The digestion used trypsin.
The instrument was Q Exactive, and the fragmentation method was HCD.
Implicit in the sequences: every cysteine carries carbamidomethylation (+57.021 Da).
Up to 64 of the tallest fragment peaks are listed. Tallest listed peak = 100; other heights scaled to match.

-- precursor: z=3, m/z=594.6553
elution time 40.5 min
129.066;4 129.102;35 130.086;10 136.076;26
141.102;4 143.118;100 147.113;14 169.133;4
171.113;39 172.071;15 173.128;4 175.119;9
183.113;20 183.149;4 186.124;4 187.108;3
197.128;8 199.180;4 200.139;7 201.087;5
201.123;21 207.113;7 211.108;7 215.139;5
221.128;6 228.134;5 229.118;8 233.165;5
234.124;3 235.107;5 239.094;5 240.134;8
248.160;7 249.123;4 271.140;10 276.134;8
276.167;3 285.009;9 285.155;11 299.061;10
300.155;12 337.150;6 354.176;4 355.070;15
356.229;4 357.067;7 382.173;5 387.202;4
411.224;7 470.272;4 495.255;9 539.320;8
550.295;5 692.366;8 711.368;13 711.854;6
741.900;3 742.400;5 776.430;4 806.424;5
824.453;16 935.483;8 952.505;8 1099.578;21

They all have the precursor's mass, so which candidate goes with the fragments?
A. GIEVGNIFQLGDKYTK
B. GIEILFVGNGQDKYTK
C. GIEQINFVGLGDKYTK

Final answer: A, GIEVGNIFQLGDKYTK. Matched b and y ion counts: 14 for A, 8 for B and 10 for C.

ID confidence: very strong
Fragment assignments: 143.12 a(2); 171.11 b(2); 129.10 y(1)-H2O; 136.08 immonium Y; 201.12 int(EV-CO); 1099.58 y(9); 824.45 y(7); 172.07 int(GN); 147.11 y(1); 711.37 y(6); 300.16 b(3); 285.16 int(GNI); 271.14 int(VGN); 130.09 y(1)-NH3; 692.37 y(12)(2+); 952.51 y(8); 935.48 y(8)-NH3; 276.13 int(FQ); 229.12 int(EV); 539.32 y(4); 211.11 int(EV-H2O); 200.14 int(NI-CO); 411.22 y(3); 248.16 y(2); 228.13 int(NI); 742.40 y(13)(2+) M+1; 550.30 y(9)(2+); 806.42 y(14)(2+); 741.90 y(13)(2+)